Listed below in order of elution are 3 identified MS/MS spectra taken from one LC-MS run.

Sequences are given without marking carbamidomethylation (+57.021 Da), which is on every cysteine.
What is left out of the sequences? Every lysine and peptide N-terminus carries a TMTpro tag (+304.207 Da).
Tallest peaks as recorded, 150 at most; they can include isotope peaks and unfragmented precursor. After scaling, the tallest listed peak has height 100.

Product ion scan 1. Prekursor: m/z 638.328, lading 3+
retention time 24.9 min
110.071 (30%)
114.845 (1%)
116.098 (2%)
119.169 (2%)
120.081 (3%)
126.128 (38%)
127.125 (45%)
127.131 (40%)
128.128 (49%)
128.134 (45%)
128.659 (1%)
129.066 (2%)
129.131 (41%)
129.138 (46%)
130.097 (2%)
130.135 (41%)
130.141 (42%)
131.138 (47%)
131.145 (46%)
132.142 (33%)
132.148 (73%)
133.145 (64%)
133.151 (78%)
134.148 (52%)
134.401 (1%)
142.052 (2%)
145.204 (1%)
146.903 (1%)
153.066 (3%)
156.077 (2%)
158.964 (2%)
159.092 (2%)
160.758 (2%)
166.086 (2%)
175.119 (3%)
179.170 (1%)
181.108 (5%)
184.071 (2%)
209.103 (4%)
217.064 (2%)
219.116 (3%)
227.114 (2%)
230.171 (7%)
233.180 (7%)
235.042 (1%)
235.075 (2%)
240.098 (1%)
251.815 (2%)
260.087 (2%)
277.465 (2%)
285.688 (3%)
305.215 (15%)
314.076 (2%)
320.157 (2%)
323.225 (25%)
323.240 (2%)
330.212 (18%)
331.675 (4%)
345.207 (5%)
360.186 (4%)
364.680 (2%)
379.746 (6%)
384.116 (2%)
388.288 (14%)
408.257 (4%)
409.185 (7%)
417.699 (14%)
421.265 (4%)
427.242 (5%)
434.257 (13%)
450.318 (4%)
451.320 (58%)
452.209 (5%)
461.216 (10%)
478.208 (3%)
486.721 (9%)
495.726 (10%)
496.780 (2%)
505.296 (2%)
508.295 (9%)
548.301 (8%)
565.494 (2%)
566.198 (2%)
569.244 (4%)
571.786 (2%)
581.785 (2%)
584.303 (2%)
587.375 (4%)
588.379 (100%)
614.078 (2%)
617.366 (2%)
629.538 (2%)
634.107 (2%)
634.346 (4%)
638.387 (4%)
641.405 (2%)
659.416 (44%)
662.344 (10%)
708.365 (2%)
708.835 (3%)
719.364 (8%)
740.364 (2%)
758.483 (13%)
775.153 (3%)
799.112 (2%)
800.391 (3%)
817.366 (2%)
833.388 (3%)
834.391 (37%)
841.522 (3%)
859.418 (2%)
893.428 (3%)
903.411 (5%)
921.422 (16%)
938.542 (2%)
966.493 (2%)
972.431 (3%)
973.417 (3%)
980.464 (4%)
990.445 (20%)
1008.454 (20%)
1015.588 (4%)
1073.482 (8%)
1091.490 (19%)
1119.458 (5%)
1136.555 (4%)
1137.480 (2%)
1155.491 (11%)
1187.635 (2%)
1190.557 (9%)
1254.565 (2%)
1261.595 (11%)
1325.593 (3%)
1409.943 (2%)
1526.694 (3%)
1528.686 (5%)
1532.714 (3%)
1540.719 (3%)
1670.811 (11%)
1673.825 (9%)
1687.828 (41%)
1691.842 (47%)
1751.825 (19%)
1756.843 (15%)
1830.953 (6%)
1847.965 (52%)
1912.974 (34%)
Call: ENNGDSSM[+15.9949]VAHK
How sure: 99%
Ion assignments: 451.320 y(1), 588.379 y(2), 659.416 y(3), 330.212 y(3)++, 758.483 y(4), 379.746 y(4)++, 496.780 y(6)++, 740.364 y(11)++, 434.257 b(1), 548.301 b(2), 662.344 b(3), 719.364 b(4), 834.391 b(5), 921.422 b(6), 1008.454 b(7), 1155.491 b(8), 1254.565 b(9), 1325.593 b(10), 641.405 y(3)-H2O, 841.522 y(5)-CH4SO, 1015.588 y(7)-CH4SO, 1187.635 y(9)-CH4SO, 708.365 y(11)-CH4SO++, 817.366 b(5)-NH3, 903.411 b(6)-H2O, 990.445 b(7)-H2O, 1091.490 b(8)-CH4SO, 1137.480 b(8)-H2O, 1190.557 b(9)-CH4SO, 1261.595 b(10)-CH4SO, 634.346 a(3), 893.428 a(6), 980.464 a(7), 1912.974 precursor, 181.108 internal-AH-CO, 209.103 internal-AH, 217.064 internal-SM[+15.9949]-H2O, 235.075 internal-SM[+15.9949], 260.087 internal-GDS, 110.071 Imm-H, 305.215 intact tag, 126.128 tag reporter, 127.125 tag reporter, 127.131 tag reporter, 128.128 tag reporter, 128.134 tag reporter, 129.131 tag reporter, 129.138 tag reporter, 130.135 tag reporter, 130.141 tag reporter, 131.138 tag reporter, 131.145 tag reporter, 132.142 tag reporter, 132.148 tag reporter, 133.145 tag reporter, 133.151 tag reporter, 134.148 tag reporter

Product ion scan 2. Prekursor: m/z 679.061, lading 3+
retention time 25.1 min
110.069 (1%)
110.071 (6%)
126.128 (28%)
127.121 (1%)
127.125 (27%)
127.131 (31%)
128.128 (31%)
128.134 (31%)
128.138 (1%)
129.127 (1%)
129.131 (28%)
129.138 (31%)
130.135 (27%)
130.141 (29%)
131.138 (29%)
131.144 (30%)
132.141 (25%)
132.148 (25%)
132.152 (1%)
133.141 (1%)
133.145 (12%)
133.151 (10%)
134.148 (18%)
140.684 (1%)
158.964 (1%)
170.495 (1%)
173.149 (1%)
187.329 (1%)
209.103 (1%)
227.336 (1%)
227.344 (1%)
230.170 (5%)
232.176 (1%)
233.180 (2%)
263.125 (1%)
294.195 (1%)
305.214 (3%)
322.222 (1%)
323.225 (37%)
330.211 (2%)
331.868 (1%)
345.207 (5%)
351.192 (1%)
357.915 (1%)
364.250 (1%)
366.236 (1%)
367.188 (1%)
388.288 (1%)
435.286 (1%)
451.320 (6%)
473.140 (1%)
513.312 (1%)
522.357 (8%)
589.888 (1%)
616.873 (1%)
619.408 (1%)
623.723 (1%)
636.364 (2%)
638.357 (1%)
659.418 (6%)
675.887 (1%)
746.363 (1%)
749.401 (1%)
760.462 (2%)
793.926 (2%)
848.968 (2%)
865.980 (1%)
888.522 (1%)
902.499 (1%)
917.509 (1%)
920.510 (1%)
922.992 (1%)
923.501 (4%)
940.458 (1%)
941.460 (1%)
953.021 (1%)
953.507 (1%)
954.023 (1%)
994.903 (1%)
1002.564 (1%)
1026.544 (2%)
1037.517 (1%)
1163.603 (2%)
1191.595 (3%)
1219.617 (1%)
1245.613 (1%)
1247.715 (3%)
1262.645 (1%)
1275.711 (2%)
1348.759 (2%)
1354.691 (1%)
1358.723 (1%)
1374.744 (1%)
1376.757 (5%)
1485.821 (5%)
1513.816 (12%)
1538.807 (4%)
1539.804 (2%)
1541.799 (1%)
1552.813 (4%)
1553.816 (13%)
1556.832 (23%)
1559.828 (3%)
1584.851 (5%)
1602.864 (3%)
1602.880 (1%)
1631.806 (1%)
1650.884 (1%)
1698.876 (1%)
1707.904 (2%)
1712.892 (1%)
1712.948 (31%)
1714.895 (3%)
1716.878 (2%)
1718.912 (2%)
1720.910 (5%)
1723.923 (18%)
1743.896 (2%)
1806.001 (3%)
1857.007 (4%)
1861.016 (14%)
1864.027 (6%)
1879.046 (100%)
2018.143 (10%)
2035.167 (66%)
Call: LSRPFQNQTHAK
How sure: 90%
Ion assignments: 451.320 y(1), 522.357 y(2), 659.418 y(3), 330.211 y(3)++, 760.462 y(4), 888.522 y(5), 1002.564 y(6), 1374.744 y(9), 1275.711 b(8), 638.357 b(8)++, 1376.757 b(9), 1513.816 b(10), 1584.851 b(11), 1247.715 a(8), 1348.759 a(9), 1485.821 a(10), 2035.167 precursor, 110.071 Imm-H, 305.214 intact tag, 126.128 tag reporter, 127.121 tag reporter, 127.125 tag reporter, 127.131 tag reporter, 128.128 tag reporter, 128.134 tag reporter, 128.138 tag reporter, 129.127 tag reporter, 129.131 tag reporter, 129.138 tag reporter, 130.135 tag reporter, 130.141 tag reporter, 131.138 tag reporter, 131.144 tag reporter, 132.141 tag reporter, 132.148 tag reporter, 132.152 tag reporter, 133.141 tag reporter, 133.145 tag reporter, 133.151 tag reporter, 134.148 tag reporter

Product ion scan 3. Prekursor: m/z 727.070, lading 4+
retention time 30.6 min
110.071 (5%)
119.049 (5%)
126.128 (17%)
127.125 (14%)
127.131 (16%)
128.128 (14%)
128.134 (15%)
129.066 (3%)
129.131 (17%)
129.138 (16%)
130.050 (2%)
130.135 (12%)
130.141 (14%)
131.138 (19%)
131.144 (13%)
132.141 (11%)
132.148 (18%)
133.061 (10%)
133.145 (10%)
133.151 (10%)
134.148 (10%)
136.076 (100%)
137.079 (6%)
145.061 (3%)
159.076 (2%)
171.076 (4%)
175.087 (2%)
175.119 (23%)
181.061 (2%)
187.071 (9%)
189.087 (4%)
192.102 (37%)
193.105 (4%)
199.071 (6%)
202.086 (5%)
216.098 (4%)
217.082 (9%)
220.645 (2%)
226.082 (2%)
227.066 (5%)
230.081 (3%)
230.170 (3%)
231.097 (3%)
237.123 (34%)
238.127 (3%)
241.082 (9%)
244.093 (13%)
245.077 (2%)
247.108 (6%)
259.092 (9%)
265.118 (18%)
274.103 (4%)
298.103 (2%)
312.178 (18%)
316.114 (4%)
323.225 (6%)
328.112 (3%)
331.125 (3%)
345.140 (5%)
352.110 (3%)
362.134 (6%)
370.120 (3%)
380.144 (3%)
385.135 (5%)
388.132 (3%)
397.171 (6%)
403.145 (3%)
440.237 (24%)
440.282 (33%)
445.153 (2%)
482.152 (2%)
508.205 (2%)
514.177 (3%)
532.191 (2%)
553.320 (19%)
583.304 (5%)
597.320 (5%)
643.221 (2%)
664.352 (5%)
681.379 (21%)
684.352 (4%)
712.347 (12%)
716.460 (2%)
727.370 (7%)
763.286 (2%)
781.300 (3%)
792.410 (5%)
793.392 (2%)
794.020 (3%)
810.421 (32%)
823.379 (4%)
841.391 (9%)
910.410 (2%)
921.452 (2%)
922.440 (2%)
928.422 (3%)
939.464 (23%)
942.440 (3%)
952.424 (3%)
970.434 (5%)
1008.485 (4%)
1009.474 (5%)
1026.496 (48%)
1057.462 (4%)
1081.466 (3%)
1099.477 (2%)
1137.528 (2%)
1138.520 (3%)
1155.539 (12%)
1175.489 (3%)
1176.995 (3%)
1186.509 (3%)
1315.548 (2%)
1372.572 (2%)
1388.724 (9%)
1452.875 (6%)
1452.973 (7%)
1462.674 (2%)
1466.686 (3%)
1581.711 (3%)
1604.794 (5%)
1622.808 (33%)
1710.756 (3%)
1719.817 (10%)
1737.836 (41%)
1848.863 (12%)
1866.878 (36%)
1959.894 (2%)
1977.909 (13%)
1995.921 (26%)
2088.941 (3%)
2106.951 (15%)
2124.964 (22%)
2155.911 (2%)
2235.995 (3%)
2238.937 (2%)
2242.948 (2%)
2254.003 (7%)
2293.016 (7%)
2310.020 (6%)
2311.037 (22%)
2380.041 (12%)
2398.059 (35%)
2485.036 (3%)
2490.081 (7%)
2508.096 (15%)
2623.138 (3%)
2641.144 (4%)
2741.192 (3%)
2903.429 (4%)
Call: YTDQSGEEEEDYESEEQIQHR
How sure: 98%
Ion assignments: 175.119 y(1), 312.178 y(2), 440.237 y(3), 553.320 y(4), 681.379 y(5), 810.421 y(6), 939.464 y(7), 1026.496 y(8), 1155.539 y(9), 684.352 b(3), 664.352 y(5)-NH3, 792.410 y(6)-H2O, 793.392 y(6)-NH3, 921.452 y(7)-H2O, 922.440 y(7)-NH3, 1008.485 y(8)-H2O, 1009.474 y(8)-NH3, 1137.528 y(9)-H2O, 1138.520 y(9)-NH3, 440.282 a(1), 274.103 internal-SGE, 298.103 internal-GEE-H2O, 316.114 internal-GEE, 331.125 internal-DQS, 345.140 internal-TDQ, 362.134 internal-YES-H2O, 380.144 internal-YES, 388.132 internal-EEE, 403.145 internal-SGEE, 445.153 internal-GEEE, 110.071 Imm-H, 136.076 Imm-Y, 126.128 tag reporter, 127.125 tag reporter, 127.131 tag reporter, 128.128 tag reporter, 128.134 tag reporter, 129.131 tag reporter, 129.138 tag reporter, 130.135 tag reporter, 130.141 tag reporter, 131.138 tag reporter, 131.144 tag reporter, 132.141 tag reporter, 132.148 tag reporter, 133.145 tag reporter, 133.151 tag reporter, 134.148 tag reporter, 137.079 Imm-Y M+1

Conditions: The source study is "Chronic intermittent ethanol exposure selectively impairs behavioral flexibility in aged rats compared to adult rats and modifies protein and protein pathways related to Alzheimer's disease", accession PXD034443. organism=Rattus norvegicus. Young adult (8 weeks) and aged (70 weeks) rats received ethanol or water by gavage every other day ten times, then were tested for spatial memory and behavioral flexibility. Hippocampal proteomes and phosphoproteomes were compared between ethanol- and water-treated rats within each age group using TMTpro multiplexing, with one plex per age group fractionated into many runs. Sample conditions: material: hippocampus; time: young adult (8 weeks old at start); tmt mix: ethanol gavage and water gavage rats; fraction: 18. The proteins underwent trypsin digestion. Acquired on Q Exactive HF.